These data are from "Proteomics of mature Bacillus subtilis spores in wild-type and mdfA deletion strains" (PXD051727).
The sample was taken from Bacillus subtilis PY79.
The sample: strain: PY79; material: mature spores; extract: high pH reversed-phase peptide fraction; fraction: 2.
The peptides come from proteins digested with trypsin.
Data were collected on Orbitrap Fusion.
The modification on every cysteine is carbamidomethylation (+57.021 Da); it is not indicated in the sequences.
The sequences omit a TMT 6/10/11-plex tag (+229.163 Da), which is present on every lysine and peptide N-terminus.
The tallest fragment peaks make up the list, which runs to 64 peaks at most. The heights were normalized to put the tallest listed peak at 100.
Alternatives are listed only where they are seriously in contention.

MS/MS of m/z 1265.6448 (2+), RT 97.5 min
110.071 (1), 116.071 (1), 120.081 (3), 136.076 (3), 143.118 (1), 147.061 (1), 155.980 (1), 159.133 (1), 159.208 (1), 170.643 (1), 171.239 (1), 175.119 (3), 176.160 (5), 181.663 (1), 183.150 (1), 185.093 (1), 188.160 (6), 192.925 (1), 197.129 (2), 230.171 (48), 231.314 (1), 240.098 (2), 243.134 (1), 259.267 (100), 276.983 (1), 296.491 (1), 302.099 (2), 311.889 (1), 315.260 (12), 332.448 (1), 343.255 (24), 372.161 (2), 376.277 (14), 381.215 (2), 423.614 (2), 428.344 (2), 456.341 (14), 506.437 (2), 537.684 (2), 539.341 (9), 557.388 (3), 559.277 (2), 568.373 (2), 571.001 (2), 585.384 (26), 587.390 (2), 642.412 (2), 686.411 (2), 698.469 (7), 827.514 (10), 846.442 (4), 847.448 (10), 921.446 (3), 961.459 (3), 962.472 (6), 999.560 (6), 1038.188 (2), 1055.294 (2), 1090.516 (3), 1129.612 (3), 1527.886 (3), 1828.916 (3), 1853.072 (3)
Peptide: LIELEGDEQALEDCFYK (confidence 99%)
Molecular formula: C107[13C]8H178N22[15N]2O37S; Calculated monoisotopic mass: 2529.2715 Da; Mass error: +1.4 ppm; Share of listed intensity explained: 49%; From protein: Phosphoglucomutase (pgcA, P18159); Residues: 24-40; Taxon: Bacillus subtilis; Observed mass: 2529.275 Da; Order not shown by the fragments: G6-D7, E8-L11, E12-D13
Explained peaks:
110.071 1 ?
116.071 1 ?
120.081 3 imm(F)
136.076 3 imm(Y)
143.118 1 ?
147.061 1 ?
155.980 1 ?
159.133 1 ?
159.208 1 ?
170.643 1 ?
171.239 1 ?
175.119 3 ?
176.160 5 ?
181.663 1 ?
183.150 1 ?
185.093 1 ?
188.160 6 ?
192.925 1 ?
197.129 2 ?
230.171 48 whole tag
231.314 1 ?
240.098 2 ?
243.134 1 ?
259.267 100 ?
276.983 1 ?
296.491 1 ?
302.099 2 int EGD
311.889 1 ?
315.260 12 a1
332.448 1 ?
343.255 24 b1
372.161 2 ?
376.277 14 y1
381.215 2 ?
423.614 2 ?
428.344 2 a2
456.341 14 b2
506.437 2 ?
537.684 2 ?
539.341 9 y2
557.388 3 a3
559.277 2 ?
568.373 2 ?
571.001 2 ?
585.384 26 b3
587.390 2 ?
642.412 2 ?
686.411 2 y3
698.469 7 b4
827.514 10 b5
846.442 4 y4
847.448 10 ?
921.446 3 ?
961.459 3 ?
962.472 6 ?
999.560 6 b7
1038.188 2 ?
1055.294 2 ?
1090.516 3 y6
1129.612 3 ?
1527.886 3 ?
1828.916 3 ?
1853.072 3 ?